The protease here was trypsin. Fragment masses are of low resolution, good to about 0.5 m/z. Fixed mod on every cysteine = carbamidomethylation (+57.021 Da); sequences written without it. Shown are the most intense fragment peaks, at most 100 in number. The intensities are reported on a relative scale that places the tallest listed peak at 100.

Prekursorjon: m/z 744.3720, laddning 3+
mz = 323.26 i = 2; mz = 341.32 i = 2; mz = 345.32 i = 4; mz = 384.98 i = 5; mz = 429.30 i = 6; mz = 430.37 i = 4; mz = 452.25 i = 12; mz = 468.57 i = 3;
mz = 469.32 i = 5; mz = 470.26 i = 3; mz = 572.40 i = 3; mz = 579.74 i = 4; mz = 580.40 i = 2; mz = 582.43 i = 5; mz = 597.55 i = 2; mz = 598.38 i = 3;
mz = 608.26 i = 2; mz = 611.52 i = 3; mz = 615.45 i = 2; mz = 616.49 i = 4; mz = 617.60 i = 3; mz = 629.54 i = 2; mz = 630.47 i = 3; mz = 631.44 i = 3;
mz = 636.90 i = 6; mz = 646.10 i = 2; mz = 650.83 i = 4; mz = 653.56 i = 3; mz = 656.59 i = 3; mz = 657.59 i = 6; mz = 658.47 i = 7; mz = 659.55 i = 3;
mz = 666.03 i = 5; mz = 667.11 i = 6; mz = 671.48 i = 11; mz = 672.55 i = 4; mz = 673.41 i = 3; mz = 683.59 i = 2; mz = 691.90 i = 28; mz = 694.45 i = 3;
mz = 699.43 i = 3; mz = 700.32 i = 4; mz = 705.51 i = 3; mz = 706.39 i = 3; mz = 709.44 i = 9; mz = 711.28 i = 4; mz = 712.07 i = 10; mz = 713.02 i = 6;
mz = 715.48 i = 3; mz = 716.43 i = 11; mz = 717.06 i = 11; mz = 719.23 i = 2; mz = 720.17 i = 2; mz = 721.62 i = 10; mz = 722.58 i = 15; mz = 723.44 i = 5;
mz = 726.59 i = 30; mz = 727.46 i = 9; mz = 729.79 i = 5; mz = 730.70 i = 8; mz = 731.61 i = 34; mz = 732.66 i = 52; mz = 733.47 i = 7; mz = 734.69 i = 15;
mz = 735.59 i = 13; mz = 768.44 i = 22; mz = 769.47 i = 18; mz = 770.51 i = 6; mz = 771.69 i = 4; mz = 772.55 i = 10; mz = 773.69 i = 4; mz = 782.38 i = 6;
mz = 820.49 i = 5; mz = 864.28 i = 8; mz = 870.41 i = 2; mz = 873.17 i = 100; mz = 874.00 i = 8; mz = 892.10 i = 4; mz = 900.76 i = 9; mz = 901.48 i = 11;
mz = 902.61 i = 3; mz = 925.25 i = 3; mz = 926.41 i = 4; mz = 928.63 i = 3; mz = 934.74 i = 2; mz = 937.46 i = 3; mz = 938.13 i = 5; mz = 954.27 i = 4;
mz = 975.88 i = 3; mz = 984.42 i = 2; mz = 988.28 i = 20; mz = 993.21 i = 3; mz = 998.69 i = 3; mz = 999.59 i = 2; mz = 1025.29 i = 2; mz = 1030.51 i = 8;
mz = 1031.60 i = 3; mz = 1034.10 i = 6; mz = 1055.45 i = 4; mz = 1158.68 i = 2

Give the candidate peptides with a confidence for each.
1) QQTEPTDTATKEETPQTVVK 99%

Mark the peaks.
[(873.17, "y16++"), (988.28, "y18++"), (716.43, "y13++"), (671.48, "y6+"), (901.48, "b8+ or y8+"), (772.55, "y7+"), (721.62, "b13-H2O++"), (1030.51, "y9+"), (782.38, "b7-H2O+"), (773.69, "y7+ M+1"), (345.32, "y3+"), (672.55, "y6+ M+1"), (1031.60, "y9+ M+1"), (1158.68, "y10+")]